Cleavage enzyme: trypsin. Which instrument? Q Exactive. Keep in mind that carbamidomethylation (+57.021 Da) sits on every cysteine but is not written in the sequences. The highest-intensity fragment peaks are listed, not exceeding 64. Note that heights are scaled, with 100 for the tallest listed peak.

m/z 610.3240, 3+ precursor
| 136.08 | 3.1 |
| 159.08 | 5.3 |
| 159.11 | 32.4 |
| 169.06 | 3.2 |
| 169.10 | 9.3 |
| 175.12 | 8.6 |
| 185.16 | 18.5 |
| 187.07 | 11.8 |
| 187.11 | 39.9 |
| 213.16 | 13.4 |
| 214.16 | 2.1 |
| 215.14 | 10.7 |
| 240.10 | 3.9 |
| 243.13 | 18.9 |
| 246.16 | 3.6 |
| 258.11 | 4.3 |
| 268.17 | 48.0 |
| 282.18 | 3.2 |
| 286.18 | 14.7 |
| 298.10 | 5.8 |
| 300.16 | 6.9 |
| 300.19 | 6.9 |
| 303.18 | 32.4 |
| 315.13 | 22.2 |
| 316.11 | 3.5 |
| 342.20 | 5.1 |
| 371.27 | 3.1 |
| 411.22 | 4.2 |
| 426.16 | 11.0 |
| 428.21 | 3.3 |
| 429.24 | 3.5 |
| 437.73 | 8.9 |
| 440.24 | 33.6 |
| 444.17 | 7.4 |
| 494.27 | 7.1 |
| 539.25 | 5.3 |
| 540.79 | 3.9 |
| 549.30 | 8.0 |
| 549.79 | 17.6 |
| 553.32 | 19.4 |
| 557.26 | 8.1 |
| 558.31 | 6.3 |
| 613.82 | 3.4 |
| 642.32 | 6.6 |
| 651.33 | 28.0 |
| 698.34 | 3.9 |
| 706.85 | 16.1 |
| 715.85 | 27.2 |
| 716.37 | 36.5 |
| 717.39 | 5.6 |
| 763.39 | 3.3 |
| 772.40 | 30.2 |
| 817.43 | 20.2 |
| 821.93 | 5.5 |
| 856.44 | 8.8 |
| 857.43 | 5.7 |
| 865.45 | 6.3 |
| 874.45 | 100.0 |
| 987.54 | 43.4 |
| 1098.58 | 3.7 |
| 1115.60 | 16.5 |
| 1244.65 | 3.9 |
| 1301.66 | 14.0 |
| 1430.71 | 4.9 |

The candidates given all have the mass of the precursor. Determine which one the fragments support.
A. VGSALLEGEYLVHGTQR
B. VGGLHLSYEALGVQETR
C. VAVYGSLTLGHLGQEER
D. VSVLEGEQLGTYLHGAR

D

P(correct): 99%
Annotated peaks: 874.45 -> y8; 268.17 -> b3-H2O; 987.54 -> y9; 187.11 -> b2; 440.24 -> y4; 159.11 -> a2; 303.18 -> y3; 772.40 -> y14++; 651.33 -> y12++; 715.85 -> y13++; 315.13 -> GEQ internal; 817.43 -> y7; 553.32 -> y5; 243.13 -> LE internal; 185.16 -> VL-CO internal; 549.79 -> y10-NH3++; 1115.60 -> y10; 706.85 -> y13-H2O++; 286.18 -> b3; 1301.66 -> y12; 213.16 -> VL internal; 187.07 -> EG internal; 215.14 -> LE-CO internal; 169.10 -> b2-H2O; 437.73 -> y8++; 856.44 -> y8-H2O; 175.12 -> y1; 549.30 -> y10-H2O++; 444.17 -> EGEQ internal; 494.27 -> y9++; 300.16 -> LEG internal; 300.19 -> SVL internal; 642.32 -> y12-H2O++; 865.45 -> y16++; 558.31 -> y10++; 298.10 -> EGE-H2O internal; 857.43 -> y8-NH3; 821.93 -> y15++; 159.08 -> GT internal; 342.20 -> VLE internal; 1430.71 -> y13; 258.11 -> EQ internal; 240.10 -> EQ-H2O internal; 1244.65 -> y11; 1098.58 -> y10-NH3; 246.16 -> y2; 429.24 -> SVLE internal; 316.11 -> EGE internal; 613.82 -> y11-H2O++; 428.21 -> GEQL internal; 763.39 -> y14-H2O++; 169.06 -> EG-H2O internal; 282.18 -> SVL-H2O internal; 136.08 -> imm Y